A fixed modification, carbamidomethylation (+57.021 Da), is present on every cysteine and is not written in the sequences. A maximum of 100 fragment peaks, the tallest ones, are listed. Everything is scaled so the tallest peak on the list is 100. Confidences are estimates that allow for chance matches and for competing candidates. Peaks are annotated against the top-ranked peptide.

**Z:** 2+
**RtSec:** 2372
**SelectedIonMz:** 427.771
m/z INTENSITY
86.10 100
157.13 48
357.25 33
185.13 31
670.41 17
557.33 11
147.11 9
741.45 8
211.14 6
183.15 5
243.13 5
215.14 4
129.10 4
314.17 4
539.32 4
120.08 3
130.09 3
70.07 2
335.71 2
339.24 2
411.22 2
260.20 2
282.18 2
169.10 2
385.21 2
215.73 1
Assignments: y1 +K = 147.11; y2 +I = 260.20; y3 +P = 357.25; y5 +EA = 557.33; y6 +L = 670.41; y6 2+ = 335.71; y7 +A = 741.45; b2 +LA = 185.13; y1-H2O = 129.10; y1-NH3 = 130.09; y3-H2O = 339.24; y5-H2O = 539.32; a2 = 157.13; int(AP) = 169.10; int(PI-CO) = 183.15; int(PI) = 211.14; int(LE-CO) = 215.14; int(LE) = 243.13; int(API) = 282.18; int(ALE) = 314.17; int(ALEA) = 385.21; int(LEAP) = 411.22; Imm-P = 70.07; Imm-L/I = 86.10
Assignment: LALEAPIK (prob. 99%)
PTMs: none
Molecular formula: C40H71N9O11
Calculated monoisotopic mass: 853.5273 Da
Share of listed intensity explained: 99%
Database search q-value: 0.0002

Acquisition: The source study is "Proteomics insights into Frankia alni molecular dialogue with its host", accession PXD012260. Material from Frankia alni ACN14a was analysed. The sample: strain: ACN14a. The enzyme used for digestion was trypsin. The instrument used was Q Exactive.